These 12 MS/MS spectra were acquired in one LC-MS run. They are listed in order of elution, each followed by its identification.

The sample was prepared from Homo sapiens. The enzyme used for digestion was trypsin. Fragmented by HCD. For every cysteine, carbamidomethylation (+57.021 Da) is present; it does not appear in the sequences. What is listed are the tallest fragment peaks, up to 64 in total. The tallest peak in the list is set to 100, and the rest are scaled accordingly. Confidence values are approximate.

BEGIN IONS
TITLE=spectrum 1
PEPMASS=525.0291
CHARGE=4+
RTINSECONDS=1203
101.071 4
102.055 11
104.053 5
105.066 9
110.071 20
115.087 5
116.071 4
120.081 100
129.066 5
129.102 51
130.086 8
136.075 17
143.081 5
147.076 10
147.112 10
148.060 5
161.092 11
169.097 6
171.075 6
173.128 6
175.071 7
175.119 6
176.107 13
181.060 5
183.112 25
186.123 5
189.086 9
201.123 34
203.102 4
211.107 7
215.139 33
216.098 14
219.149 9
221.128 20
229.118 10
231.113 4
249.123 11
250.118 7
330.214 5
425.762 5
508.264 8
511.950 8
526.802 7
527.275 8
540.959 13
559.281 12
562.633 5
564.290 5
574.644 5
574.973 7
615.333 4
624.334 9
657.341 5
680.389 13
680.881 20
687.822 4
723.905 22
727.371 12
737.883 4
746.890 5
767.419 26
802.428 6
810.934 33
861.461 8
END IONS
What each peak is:
147.112: y1+ +K
680.389: y12++
723.905: y13++ +S
767.419: y14++ +S
511.950: y14+++
810.934: y15++ +S
540.959: y15+++
861.461: y16++ +T
574.644: y16+++
229.118: b2+ +EV
129.102: y1-H2O+
130.086: y1-NH3+
802.428: y15-NH3++
211.107: b2-H2O+
102.055: a1+
201.123: a2+
147.076: internal-SS-CO
161.092: internal-TS-CO
171.075: internal-TS-H2O
175.071: internal-SS
189.086: internal-TS
221.128: internal-FT-CO
231.113: internal-FT-H2O
249.123: internal-FT
101.071: imm Q
120.081: imm F
574.973: y16+++ M+1
Proposed sequence: EVFTSSSSSSSRQTRPILK
Estimated confidence: 0.90
Mods: none; Calculated mass: 2096.0862 Da; Bonds covered: 7 of 18; Source protein: Keratin, type I cytoskeletal 16 (KRT16, P08779)

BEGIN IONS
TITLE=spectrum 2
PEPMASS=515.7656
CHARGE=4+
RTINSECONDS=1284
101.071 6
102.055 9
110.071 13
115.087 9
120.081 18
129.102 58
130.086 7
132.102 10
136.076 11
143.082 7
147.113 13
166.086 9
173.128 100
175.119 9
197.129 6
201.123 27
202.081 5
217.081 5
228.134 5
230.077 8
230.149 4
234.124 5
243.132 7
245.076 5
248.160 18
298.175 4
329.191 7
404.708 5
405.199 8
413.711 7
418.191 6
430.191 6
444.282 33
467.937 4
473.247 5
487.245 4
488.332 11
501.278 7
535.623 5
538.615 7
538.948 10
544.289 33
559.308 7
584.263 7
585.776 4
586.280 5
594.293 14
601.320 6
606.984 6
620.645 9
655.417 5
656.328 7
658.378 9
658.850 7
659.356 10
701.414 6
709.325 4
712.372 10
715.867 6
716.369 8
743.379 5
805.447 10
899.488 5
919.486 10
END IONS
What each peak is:
147.113: y1+ +K
248.160: y2+ +T
444.282: y4+ +PV
559.308: y5+ +D
658.378: y6+ +V
805.447: y7+ +F
919.486: y8+ +N
544.289: y14+++
620.645: y16+++ +ND
201.123: b2+ +SL
430.191: b4+ +ND
129.102: y1-H2O+
130.086: y1-NH3+
230.149: y2-H2O+
173.128: a2+
197.129: internal-PV
202.081: internal-ND-CO
228.134: internal-LN
230.077: internal-ND
298.175: internal-PVT
712.372: internal-PRDSQK
101.071: imm Q
120.081: imm F
Proposed sequence: SLNDPRDSQKNFVDPVTK
Estimated confidence: 0.99
Mods: none; Calculated mass: 2059.0334 Da; Bonds covered: 9 of 17; Source protein: Desmoplakin (DSP, P15924)

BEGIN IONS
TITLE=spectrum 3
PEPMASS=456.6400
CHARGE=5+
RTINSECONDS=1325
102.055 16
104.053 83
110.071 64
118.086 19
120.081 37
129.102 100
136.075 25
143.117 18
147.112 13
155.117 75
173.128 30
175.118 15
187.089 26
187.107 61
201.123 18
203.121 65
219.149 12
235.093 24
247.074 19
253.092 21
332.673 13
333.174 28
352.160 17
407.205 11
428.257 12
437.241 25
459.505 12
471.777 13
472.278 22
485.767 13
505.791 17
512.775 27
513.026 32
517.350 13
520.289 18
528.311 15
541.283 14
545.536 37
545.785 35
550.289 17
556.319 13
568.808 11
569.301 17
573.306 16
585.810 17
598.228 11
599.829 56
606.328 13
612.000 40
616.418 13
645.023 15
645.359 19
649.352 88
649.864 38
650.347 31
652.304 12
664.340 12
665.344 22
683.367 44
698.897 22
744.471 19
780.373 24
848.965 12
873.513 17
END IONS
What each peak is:
147.112: y1+ +K
616.418: y5+
744.471: y6+ +Q
873.513: y7+ +E
505.791: y8++ +H
599.829: y10++ +ST
698.897: y12++ +VV
848.965: y15++ +DGK
612.000: y16+++ +H
645.023: y17+++ +V
683.367: y18+++ +D
129.102: y1-H2O+
428.257: y7-H2O++
203.121: a2+
352.160: internal-DVH
102.055: imm E
104.053: imm M
110.071: imm H
645.359: y17+++ M+1
Proposed sequence: VMDVHDGKVVSTHEQVLRTK selected as M+1
Estimated confidence: 0.90
Mods: none; Calculated mass: 2277.1899 Da; Bonds covered: 11 of 19; Source protein: Keratin, type I cytoskeletal 14 (KRT14, P02533)

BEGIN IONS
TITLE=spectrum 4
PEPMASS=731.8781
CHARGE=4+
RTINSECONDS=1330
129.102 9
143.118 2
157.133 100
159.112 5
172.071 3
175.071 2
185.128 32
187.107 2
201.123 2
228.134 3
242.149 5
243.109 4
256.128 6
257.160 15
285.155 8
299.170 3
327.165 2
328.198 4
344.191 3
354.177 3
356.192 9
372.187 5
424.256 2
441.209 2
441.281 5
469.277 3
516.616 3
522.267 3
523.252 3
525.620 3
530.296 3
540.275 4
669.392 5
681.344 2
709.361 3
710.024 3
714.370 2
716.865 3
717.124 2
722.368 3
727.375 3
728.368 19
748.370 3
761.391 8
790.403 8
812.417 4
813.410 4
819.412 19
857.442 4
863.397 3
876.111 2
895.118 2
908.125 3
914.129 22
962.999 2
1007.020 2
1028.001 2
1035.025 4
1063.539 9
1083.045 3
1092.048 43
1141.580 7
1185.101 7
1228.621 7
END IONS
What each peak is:
748.370: y13++
812.417: y14++ +K
962.999: y17++ +STI
1035.025: y19++ +GS
1063.539: y20++ +G
709.361: y20+++
1092.048: y21++ +G
728.368: y21+++
1141.580: y22++ +V
761.391: y22+++
1185.101: y23++ +S
790.403: y23+++
1228.621: y24++ +S
819.412: y24+++
876.111: y26+++ +GL
895.118: y27+++ +G
914.129: y28+++ +G
185.128: b2+ +AI
242.149: b3+ +G
299.170: b4+ +G
356.192: b5+ +G
469.277: b6+ +L
129.102: y1-H2O+
1083.045: y21-H2O++
157.133: a2+
328.198: a5+
441.281: a6+
727.375: parent-H2O++++
159.112: internal-SV-CO
172.071: internal-GGG
175.071: internal-SS
187.107: internal-SV
201.123: internal-LS
228.134: internal-IGG
285.155: internal-IGGG
Proposed sequence: AIGGGLSSVGGGSSTIKYTTTSSSSRKSYK
Estimated confidence: 0.90
Mods: none; Calculated mass: 2923.4887 Da; Bonds covered: 13 of 29

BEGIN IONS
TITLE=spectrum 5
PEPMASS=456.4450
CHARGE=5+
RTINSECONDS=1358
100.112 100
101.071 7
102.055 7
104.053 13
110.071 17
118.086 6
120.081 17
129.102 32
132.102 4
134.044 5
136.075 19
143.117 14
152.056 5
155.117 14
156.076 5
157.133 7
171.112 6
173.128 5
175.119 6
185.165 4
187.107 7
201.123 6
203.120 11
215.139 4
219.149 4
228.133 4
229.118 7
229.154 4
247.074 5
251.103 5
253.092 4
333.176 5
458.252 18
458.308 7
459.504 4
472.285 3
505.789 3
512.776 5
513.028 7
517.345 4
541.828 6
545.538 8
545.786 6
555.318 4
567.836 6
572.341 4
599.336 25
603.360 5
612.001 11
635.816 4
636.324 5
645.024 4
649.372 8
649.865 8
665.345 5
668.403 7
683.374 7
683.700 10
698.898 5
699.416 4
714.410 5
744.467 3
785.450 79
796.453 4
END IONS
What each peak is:
517.345: y4+
744.467: y6+ +QV
505.789: y8++ +HE
698.898: y12++
612.001: y16+++
645.024: y17+++ +V
683.374: y18+++ +D
129.102: y1-H2O+
203.120: a2+
101.071: imm Q
102.055: imm E
104.053: imm M
110.071: imm H
Proposed sequence: VMDVHDGKVVSTHEQVLRTK
Estimated confidence: 0.90
Mods: none; Calculated mass: 2277.1899 Da; Bonds covered: 7 of 19; Source protein: Keratin, type I cytoskeletal 14 (KRT14, P02533)

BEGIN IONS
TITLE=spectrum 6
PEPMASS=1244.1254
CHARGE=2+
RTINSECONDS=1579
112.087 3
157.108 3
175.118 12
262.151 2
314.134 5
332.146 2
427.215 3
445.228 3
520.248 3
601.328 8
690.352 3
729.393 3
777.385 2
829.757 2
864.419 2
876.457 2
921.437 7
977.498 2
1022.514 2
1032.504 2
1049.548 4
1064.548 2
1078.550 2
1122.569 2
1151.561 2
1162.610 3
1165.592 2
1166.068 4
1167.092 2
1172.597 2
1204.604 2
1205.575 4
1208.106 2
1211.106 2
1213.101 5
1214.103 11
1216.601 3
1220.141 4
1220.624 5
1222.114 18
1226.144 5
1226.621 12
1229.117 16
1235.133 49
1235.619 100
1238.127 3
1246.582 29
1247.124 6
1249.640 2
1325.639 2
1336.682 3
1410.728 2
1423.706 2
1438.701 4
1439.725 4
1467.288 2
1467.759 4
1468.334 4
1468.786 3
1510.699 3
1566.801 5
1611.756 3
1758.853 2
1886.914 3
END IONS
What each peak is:
175.118: y1+ +R
262.151: y2+ +S
520.248: y6+
690.352: y8+ +GL
777.385: y9+ +S
864.419: y10+ +S
921.437: y11+ +G
1049.548: y12+ +K
1162.610: y13+ +I
1249.640: y14+ +S
1336.682: y15+ +S
1423.706: y16+ +S
1758.853: y19+ +FTS
1886.914: y20+ +Q
1078.550: y22++ +IR
1172.597: y24++ +TS
332.146: b3+ +(ac)-TTS
445.228: b4+ +I
601.328: b5+ +R
729.393: b6+ +Q
876.457: b7+ +F
977.498: b8+ +T
1064.548: b9+ +S
1151.561: b10+ +S
1325.639: b12+ +SS
1438.701: b13+ +I
1566.801: b14+ +K
157.108: y1-H2O+
1032.504: y12-NH3+
314.134: b3-H2O+
427.215: b4-H2O+
1410.728: a13+
1235.133: parent-H2O++
1235.619: parent-NH3++
112.087: imm R-NH3
Proposed sequence: (ac)-TTSIRQFTSSSSIKGSSGLGGGSSR
Estimated confidence: 0.99
Mods: acetylation on the N-terminus; Calculated mass: 2486.2361 Da; Bonds covered: 19 of 24; Source protein: Keratin, type I cytoskeletal 17 (KRT17, Q04695)

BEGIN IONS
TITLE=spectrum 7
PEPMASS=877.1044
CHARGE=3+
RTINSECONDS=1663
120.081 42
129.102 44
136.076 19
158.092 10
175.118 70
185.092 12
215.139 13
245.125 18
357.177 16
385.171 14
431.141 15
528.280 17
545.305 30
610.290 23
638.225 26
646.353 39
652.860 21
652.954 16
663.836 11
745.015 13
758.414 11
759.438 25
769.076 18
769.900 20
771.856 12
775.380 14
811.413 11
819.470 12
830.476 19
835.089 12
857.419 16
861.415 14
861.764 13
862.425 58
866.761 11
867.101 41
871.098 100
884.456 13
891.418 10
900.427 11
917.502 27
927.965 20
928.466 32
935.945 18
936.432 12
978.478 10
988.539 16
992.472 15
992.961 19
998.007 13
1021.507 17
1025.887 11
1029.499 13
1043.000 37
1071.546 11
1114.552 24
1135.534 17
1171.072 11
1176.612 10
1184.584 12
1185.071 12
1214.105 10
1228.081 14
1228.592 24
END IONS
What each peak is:
175.118: y1+ +R
545.305: y5+
646.353: y6+ +T
759.438: y7+ +I
830.476: y8+ +A
917.502: y9+ +S
988.539: y10+ +A
1176.612: y12+ +ST
884.456: y18++
927.965: y19++ +S
385.171: b4+
775.380: b7+ +SFR
610.290: b12++
900.427: b18++
935.945: b19++ +A
992.472: b20++ +I
1043.000: b21++ +T
1184.584: b24++ +PSV
1228.081: b25++ +S
158.092: y1-NH3+
245.125: y2-NH3+
528.280: y5-NH3+
1114.552: y22-NH3++
891.418: b18-H2O++
357.177: a4+
871.098: parent-H2O+++
185.092: internal-PS
215.139: internal-IT
120.081: imm F
928.466: y19++ M+1
1228.592: b25++ M+1
Proposed sequence: (pyro)-QSSVSFRSGGSRSFSTASAITPSVSR
Estimated confidence: 0.99
Mods: cyclisation to pyroglutamate on the N-terminus; Calculated mass: 2628.2892 Da; Bonds covered: 13 of 25; Source protein: Keratin, type II cytoskeletal 5 (KRT5, P13647)

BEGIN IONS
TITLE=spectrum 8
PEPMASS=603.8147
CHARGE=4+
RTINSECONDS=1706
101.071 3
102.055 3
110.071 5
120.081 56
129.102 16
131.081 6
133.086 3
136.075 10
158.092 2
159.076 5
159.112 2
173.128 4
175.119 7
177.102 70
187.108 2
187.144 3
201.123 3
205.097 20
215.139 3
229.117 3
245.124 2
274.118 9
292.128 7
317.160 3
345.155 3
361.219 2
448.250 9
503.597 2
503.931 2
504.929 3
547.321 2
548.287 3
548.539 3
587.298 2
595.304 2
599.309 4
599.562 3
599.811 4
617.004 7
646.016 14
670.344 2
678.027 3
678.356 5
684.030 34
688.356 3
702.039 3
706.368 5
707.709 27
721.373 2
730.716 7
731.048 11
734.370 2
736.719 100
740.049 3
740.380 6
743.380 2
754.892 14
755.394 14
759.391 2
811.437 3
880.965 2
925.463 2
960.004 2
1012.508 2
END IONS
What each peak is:
175.119: y1+ +R
361.219: y3+ +VS
448.250: y4+ +S
547.321: y5+ +V
1012.508: y10+
706.368: y14++
754.892: y15++ +P
503.597: y15+++
811.437: y16++ +L
617.004: y18+++ +AR
646.016: y19+++ +S
684.030: y20+++ +N
707.709: y21+++ +A
736.719: y22+++ +S
205.097: b2+ +GF
292.128: b3+ +S
158.092: y1-NH3+
245.124: y2-NH3+
880.965: y17-NH3++
960.004: y19-NH3++
274.118: b3-H2O+
345.155: b4-H2O+
177.102: a2+
599.309: parent-H2O++++
599.562: parent-NH3++++
131.081: internal-SA-CO
159.076: internal-SA
159.112: internal-VS-CO
187.108: internal-VS
120.081: imm F
503.931: y15+++ M+1
599.811: parent-NH3++++ M+1
755.394: y15++ M+1
Proposed sequence: GFSANSARLPGVSRSGFSSVSVSR
Estimated confidence: 0.99
Mods: none; Calculated mass: 2411.2306 Da; Bonds covered: 13 of 23; Source protein: Keratin, type II cytoskeletal 6A (KRT6A, P02538)

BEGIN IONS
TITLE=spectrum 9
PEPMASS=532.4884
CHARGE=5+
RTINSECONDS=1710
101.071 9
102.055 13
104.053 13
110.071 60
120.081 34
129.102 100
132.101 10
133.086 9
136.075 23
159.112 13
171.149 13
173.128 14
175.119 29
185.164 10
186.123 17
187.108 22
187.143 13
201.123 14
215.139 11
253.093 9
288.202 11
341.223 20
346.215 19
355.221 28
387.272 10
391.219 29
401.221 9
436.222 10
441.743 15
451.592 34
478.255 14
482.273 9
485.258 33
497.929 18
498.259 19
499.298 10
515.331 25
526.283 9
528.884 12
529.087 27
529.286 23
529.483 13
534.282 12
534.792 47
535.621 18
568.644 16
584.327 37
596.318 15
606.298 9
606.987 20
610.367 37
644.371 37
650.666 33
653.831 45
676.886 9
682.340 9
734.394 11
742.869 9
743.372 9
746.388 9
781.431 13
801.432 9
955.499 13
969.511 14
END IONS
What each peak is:
175.119: y1+ +R
288.202: y2+ +L
387.272: y3+ +V
515.331: y4+ +Q
644.371: y5+ +E
781.431: y6+ +H
391.219: y6++
441.743: y7++ +T
969.511: y8+ +S
485.258: y8++
534.792: y9++ +V
584.327: y10++ +V
676.886: y12++ +GK
451.592: y12+++
734.394: y13++ +D
535.621: y14+++ +H
568.644: y15+++ +V
606.987: y16+++ +D
650.666: y17+++ +M
482.273: b4+
610.367: b5+ +K
355.221: b6++ +V
955.499: b8+ +MD
478.255: b8++
596.318: b10++ +VH
653.831: b11++ +D
436.222: b11+++
682.340: b12++ +G
746.388: b13++ +K
497.929: b13+++
526.283: y9-NH3++
346.215: b6-H2O++
528.884: parent-H2O^5
529.087: parent-NH3^5
159.112: internal-VS-CO
186.123: internal-GK
187.108: internal-VS
253.093: internal-HD
101.071: imm Q
102.055: imm E
104.053: imm M
110.071: imm H
498.259: b13+++ M+1
529.286: parent-NH3^5 M+1
529.483: parent-NH3^5 M+2
Proposed sequence: (pyro)-QIRTKVMDVHDGKVVSTHEQVLR
Estimated confidence: 0.99
Mods: cyclisation to pyroglutamate on the N-terminus; Calculated mass: 2657.4072 Da; Bonds covered: 19 of 22; Source protein: Keratin, type I cytoskeletal 14 (KRT14, P02533)

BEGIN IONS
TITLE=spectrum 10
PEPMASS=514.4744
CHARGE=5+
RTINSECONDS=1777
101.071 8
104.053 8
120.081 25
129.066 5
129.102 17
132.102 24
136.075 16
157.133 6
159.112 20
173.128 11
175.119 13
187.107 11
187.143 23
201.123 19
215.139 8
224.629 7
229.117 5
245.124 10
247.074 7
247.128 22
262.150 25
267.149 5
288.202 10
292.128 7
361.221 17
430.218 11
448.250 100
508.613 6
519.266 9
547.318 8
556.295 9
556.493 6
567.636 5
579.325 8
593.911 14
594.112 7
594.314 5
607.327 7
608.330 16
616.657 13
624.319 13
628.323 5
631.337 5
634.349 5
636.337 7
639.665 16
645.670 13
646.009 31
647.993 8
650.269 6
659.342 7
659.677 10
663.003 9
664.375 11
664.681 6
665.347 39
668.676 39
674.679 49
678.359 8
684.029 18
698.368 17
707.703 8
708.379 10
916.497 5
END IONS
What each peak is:
175.119: y1+ +R
262.150: y2+ +S
361.221: y3+ +V
448.250: y4+ +S
224.629: y4++
547.318: y5+ +V
634.349: y6+ +S
628.323: y12++
646.009: y19+++
684.029: y20+++ +N
519.266: b5+
567.636: b17+++
616.657: b18+++ +F
645.670: b19+++ +S
674.679: b20+++ +S
707.703: b21+++ +V
245.124: y2-NH3+
916.497: y18-NH3++
430.218: b4-H2O+
159.112: internal-VS-CO
187.107: internal-VS
292.128: internal-GFS
120.081: imm F
Proposed sequence: RGFSANSARLPGVSRSGFSSVSVSR
Estimated confidence: 0.90
Mods: none; Calculated mass: 2567.3317 Da; Bonds covered: 11 of 24; Source protein: Keratin, type II cytoskeletal 6A (KRT6A, P02538)

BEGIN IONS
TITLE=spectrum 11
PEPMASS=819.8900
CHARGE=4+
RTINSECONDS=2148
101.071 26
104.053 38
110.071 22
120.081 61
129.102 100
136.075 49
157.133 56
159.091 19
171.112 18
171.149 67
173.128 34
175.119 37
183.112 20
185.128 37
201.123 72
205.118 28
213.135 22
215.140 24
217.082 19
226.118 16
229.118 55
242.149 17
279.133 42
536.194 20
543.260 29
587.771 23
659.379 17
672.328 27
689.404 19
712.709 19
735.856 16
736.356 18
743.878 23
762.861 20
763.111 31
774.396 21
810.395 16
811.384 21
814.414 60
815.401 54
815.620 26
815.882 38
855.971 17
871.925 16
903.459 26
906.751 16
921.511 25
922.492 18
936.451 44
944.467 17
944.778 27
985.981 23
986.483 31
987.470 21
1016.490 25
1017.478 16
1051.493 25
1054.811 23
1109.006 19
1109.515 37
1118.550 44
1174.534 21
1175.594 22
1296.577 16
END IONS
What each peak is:
175.119: y1+ +R
659.379: y5+
774.396: y6+ +D
903.459: y7+ +E
814.414: y12++
871.925: y13++ +D
936.451: y14++ +E
985.981: y15++ +V
1051.493: y16++ +M
1109.006: y17++ +D
906.751: y21+++
944.467: y22+++ +L
987.470: y23+++ +E
1016.490: y24+++ +S
1054.811: y25+++ +D
229.118: b2+ +LD
1174.534: b10+
587.771: b10++
201.123: a2+
101.071: imm Q
104.053: imm M
136.075: imm Y
986.483: y15++ M+1
1109.515: y17++ M+1
Proposed sequence: LDSELKNMQDMVEDYRNKYEDEINKR selected as M+1
Estimated confidence: 0.90
Mods: none; Calculated mass: 3274.5234 Da; Bonds covered: 15 of 25; Source protein: Keratin, type II cytoskeletal 1 (KRT1, P04264)

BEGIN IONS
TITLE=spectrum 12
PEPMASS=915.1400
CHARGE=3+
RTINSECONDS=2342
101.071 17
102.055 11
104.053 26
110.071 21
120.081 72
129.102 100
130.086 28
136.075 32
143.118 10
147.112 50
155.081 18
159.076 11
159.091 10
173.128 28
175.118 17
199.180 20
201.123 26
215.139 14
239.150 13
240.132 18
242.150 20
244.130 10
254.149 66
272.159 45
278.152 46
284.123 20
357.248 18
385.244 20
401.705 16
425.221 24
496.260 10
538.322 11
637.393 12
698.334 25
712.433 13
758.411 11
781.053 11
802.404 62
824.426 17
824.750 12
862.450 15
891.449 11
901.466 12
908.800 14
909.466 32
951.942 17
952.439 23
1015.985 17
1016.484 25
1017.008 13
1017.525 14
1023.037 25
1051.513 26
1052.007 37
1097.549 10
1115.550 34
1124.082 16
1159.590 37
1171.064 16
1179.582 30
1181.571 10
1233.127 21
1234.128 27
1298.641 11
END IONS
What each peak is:
147.112: y1+ +K
278.152: y2+ +M
425.221: y3+ +F
496.260: y4+ +A
698.334: y6+ +MA
951.942: y16++
1015.985: y17++ +K
1051.513: y18++ +A
1115.550: y19++ +K
1179.582: y20++ +Q
159.076: b2+ +AS
272.159: b3+ +L
385.244: b4+ +I
712.433: b7+ +QKA
1023.037: b18++
1124.082: b20++ +MA
1159.590: b21++ +A
1233.127: b22++ +F
1298.641: b23++ +M
129.102: y1-H2O+
130.086: y1-NH3+
1171.064: y20-NH3++
254.149: b3-H2O+
357.248: a4+
908.800: parent-H2O+++
173.128: internal-SL-CO
201.123: internal-SL
242.150: internal-IQ
101.071: imm Q
102.055: imm E
104.053: imm M
120.081: imm F
136.075: imm Y
952.439: y16++ M+1
1016.484: y17++ M+1
1052.007: y18++ M+1
Proposed sequence: ASLIQKAKLAEQAERYEDMAAFMK selected as M+1
Estimated confidence: 0.90
Mods: none; Calculated mass: 2741.3881 Da; Bonds covered: 12 of 23; Source protein: 14-3-3 protein sigma (SFN, P31947)